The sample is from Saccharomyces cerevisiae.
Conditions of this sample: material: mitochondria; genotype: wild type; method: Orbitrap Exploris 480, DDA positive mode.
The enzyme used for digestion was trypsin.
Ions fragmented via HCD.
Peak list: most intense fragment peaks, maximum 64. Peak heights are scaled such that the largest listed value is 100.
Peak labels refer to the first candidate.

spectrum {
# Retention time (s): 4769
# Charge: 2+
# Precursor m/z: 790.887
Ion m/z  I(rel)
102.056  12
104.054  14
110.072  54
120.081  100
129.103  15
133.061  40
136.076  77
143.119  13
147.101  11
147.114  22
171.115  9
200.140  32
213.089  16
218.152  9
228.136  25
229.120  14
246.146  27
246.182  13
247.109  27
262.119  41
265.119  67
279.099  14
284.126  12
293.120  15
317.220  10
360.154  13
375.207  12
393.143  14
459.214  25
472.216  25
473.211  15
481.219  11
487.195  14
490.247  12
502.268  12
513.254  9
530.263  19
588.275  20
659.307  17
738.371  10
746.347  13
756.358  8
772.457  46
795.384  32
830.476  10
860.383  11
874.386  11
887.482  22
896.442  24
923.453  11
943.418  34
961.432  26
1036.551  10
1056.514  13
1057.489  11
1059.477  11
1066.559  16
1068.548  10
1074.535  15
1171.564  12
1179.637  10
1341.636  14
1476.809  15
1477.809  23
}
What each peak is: 133.061 [y1 +N], 246.146 [y2 +L], 284.126 [b3 +APD], 530.263 [b5 +FV], 659.307 [b6 +E], 746.347 [b7 +S], 860.383 [b8 +N], 961.432 [b9 +T], 228.136 [y2-H2O], 229.120 [y2-NH3], 943.418 [b9-H2O], 1056.514 [b10-H2O], 1057.489 [b10-NH3], 502.268 [a5], 375.207 [int IFN], 102.056 [imm. E], 120.081 [imm. F]
Best match: APDFVESNTIFNLN [secure, 99%]
Chemical formula: C71H105N17O24 | Monoisotopic mass: 1579.7518 Da | Explained intensity: 30% | Bond coverage: 8 of 13 | Precursor neutral mass: 1579.759 Da | Cleavage: one end was not made by the enzyme